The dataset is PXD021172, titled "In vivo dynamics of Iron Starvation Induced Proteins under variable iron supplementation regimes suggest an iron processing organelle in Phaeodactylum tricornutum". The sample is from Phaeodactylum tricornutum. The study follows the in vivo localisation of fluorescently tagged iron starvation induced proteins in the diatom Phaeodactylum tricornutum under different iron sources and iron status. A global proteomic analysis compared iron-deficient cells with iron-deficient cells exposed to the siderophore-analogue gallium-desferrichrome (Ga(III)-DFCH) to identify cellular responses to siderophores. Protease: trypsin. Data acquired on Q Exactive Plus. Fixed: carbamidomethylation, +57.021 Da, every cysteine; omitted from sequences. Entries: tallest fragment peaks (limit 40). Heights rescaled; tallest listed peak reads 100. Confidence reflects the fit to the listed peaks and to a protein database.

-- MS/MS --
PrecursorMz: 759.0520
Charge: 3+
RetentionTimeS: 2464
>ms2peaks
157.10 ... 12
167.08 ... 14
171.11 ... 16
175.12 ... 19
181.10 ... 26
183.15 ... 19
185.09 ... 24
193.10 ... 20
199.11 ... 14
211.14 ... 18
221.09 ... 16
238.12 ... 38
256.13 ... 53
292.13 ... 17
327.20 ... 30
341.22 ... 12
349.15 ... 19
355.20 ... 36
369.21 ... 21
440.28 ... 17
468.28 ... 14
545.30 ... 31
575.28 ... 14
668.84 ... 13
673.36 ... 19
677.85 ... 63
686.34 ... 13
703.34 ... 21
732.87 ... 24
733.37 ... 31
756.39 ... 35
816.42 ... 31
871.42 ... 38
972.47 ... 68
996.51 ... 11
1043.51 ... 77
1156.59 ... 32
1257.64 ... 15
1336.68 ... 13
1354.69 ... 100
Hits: unknown
Neutral mass: 2274.134 Da